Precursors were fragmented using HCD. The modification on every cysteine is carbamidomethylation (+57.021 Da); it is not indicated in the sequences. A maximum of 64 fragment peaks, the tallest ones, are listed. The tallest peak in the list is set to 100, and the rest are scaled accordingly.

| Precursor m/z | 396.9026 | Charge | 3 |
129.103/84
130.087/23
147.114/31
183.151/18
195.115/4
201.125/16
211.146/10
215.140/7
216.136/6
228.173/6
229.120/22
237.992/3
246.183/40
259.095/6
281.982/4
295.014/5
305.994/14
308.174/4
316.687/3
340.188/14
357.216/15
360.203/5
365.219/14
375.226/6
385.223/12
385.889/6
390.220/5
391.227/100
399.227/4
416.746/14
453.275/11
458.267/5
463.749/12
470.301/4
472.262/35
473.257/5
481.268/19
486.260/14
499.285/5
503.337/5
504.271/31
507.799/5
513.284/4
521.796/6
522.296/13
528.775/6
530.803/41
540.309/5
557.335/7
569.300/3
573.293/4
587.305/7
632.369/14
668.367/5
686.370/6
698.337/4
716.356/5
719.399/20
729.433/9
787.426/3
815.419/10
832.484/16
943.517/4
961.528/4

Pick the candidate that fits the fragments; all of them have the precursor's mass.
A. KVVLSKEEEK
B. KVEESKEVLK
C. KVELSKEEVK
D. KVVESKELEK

Option C, KVELSKEEVK. Match counts for b and y ions: 6 for A, 11 for B, 20 for C and 6 for D.

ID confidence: confident, 99%
Matched peaks: 129.103 [y1-18] | 130.087 [y1-17] | 147.114 [y1] | 201.125 [internal LS] | 211.146 [b2-17] | 216.136 [internal SK] | 228.173 [b2] | 229.120 [internal VE] | 246.183 [y2] | 259.095 [internal EE] | 308.174 [y5-17(2+)] | 316.687 [y5(2+)] | 340.188 [b3-17] | 357.216 [b3] | 360.203 [y6(2+)] | 375.226 [y3] | 391.227 [prec-17(3+)] | 399.227 [b7-17(2+)] | 416.746 [y7(2+)] | 453.275 [b4-17] | 458.267 [internal ELSK] | 463.749 [b8-17(2+)] | 470.301 [b4] | 472.262 [b8(2+)] | 481.268 [y8(2+)] | 486.260 [y4-18] | 504.271 [y4] | 513.284 [b9-17(2+)] | 521.796 [b9(2+)] | 530.803 [y9(2+)] | 540.309 [b5-17] | 557.335 [b5] | 632.369 [y5] | 719.399 [y6] | 832.484 [y7] | 943.517 [b8] | 961.528 [y8]